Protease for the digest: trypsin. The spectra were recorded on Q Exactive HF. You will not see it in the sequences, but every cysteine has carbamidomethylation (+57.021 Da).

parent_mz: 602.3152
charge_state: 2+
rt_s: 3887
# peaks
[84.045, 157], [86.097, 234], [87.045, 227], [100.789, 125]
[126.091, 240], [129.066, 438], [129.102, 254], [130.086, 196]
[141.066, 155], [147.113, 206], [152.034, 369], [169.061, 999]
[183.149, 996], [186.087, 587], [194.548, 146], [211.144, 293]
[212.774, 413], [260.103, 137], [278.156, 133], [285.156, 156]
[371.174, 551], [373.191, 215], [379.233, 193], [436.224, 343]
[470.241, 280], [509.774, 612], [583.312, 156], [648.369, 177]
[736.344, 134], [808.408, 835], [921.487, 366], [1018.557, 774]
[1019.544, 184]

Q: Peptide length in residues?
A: The peptide has 11 residues.

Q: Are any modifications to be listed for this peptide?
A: No reportable modification.

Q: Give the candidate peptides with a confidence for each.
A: GQPLCVLSAMK
ID confidence: 0.99

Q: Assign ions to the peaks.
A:
m/z 84.045: immonium Q-NH3
m/z 86.097: immonium L/I
m/z 129.102: y1-H2O
m/z 130.086: y1-NH3
m/z 147.113: y1
m/z 169.061: b2-NH3
m/z 183.149: internal PL-CO
m/z 186.087: b2
m/z 211.144: internal PL
m/z 278.156: y2
m/z 371.174: internal PLC
m/z 373.191: internal LCV
m/z 436.224: y4
m/z 470.241: internal PLCV
m/z 509.774: y9++
m/z 648.369: y6
m/z 808.408: y7
m/z 921.487: y8
m/z 1018.557: y9

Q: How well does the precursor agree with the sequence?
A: Calculation gives m/z 602.3149, hence an error of +0.6 ppm.

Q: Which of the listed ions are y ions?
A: y1, y2, y4, y6, y7, y8 and y9.

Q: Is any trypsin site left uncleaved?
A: Missed sites: 0.

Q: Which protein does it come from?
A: Pyruvate carboxylase, mitochondrial (Pc, Q05920), residues 1134 to 1144; number of other genes with the same peptide: 1.